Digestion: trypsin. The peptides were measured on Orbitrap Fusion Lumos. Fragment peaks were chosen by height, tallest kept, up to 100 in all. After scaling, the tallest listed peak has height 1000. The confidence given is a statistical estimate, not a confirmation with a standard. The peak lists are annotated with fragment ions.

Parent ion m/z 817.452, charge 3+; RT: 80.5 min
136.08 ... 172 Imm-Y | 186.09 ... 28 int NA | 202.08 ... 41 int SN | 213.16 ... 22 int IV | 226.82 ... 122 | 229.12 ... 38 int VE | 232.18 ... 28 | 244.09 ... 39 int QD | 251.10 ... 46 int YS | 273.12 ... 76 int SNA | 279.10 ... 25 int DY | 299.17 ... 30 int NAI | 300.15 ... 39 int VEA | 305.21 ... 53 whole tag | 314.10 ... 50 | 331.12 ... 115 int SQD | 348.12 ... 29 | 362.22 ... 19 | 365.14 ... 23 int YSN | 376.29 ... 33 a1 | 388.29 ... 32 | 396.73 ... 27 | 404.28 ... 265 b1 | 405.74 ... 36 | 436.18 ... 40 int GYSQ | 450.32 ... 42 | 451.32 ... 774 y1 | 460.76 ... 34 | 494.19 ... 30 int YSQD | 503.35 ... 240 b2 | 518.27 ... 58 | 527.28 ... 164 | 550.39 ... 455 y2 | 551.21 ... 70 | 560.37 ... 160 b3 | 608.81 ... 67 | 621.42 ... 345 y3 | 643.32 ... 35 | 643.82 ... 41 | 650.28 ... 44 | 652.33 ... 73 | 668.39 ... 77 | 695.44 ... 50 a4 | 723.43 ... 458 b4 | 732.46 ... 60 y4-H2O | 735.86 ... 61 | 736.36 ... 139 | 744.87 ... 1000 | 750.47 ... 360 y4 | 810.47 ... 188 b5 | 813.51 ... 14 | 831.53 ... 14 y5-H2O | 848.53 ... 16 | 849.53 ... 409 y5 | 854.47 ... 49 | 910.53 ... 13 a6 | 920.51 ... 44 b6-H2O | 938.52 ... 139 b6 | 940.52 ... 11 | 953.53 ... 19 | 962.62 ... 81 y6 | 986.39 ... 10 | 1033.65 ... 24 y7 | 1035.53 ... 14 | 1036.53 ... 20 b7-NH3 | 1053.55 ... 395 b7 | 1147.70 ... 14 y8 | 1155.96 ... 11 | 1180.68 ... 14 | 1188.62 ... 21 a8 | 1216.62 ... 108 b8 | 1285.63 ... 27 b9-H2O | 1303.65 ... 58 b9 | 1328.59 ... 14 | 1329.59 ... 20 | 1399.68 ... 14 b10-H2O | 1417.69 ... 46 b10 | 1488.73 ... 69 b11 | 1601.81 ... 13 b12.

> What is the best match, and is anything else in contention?
(tmtpro)-VVGYSQDYSNAIVEAVK(tmtpro)
Reliability: 99%
Other contenders: n/a

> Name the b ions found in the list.
b1, b2, b3, b4, b5, b6, b7, b8, b9, b10, b11 and b12.

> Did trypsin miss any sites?
No.

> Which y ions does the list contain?
y1, y2, y3, y4, y5, y6, y7 and y8.

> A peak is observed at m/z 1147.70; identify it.
The annotation at m/z 1147.70 is y8, which stands for the last 8 residues (NAIVEAVK), charge 1+.